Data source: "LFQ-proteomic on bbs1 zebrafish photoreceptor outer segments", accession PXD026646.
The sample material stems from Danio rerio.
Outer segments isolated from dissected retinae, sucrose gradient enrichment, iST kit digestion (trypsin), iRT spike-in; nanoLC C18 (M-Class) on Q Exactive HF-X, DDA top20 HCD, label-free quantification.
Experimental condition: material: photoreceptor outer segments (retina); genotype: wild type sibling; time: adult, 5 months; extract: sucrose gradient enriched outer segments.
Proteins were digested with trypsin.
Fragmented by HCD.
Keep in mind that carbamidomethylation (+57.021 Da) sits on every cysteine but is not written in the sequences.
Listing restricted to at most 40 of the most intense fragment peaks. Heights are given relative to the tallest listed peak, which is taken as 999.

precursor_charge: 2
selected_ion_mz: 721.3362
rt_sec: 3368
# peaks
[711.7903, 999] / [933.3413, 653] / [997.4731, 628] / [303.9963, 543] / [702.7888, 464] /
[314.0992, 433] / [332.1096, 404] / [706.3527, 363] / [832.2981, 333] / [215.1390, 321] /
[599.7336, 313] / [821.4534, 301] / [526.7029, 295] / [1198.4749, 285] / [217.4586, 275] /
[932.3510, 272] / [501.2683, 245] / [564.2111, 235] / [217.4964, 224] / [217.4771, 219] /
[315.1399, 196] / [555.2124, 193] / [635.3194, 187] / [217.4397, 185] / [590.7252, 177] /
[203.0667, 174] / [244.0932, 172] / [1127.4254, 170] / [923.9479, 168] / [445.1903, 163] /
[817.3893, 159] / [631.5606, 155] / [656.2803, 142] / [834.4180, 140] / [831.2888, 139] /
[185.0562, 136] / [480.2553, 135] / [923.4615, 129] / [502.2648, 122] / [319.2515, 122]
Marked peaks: {"y5": 635.3194, "y6": 706.3527, "y7": 834.4180, "y8": 997.4731, "b2": 203.0667, "b3": 332.1096, "b4": 445.1903, "y7-17": 817.3893, "b2-18": 185.0562, "b3-18": 314.0992}
Match: DSELYQALNTCK - 0.99
PTMs: only the fixed ones
Chemical formula: C60H96N16O23S
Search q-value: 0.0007
Protein's organism: Danio rerio